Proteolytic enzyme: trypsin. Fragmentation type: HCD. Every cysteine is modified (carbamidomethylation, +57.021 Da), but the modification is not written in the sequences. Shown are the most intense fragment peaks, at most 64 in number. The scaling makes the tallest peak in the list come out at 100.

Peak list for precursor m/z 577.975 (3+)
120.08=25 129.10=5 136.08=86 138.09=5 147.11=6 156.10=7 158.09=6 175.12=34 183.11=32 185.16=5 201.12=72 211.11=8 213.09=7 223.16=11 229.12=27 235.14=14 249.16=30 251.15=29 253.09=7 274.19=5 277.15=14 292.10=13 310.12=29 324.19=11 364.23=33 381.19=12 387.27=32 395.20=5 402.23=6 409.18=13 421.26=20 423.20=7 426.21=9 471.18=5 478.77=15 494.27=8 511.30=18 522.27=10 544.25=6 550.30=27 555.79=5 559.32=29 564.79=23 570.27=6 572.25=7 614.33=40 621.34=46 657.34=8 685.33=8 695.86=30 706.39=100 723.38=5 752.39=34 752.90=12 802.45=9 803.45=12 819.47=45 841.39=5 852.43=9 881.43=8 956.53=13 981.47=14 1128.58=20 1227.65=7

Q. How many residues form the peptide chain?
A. The peptide has 15 residues.

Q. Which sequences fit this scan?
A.
#1 EVLYVGDHIFGDVLR 0.99

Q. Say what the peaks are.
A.
175.12	y1
387.27	y3
559.32	y5
706.39	y6
819.47	y7
956.53	y8
478.77	y8^2
1128.58	y10
564.79	y10^2
1227.65	y11
614.33	y11^2
695.86	y12^2
229.12	b2
158.09	y1-NH3
802.45	y7-NH3
555.79	y10-H2O^2
211.11	b2-H2O
324.19	b3-H2O
201.12	a2
249.16	int. LY-CO
253.09	int. DH
277.15	int. LY
310.12	int. GDH
409.18	int. VGDH
423.20	int. GDHI
120.08	F immonium
136.08	Y immonium
Probably mixed in: LHLFPDEEMAEFVR (3+, m/z 578.29): b2 251.15, y2 274.19, b3 364.23, y3 421.26, b4 511.30, y4 550.30, y5 621.34, b6 723.38, b7 852.43, b8 981.47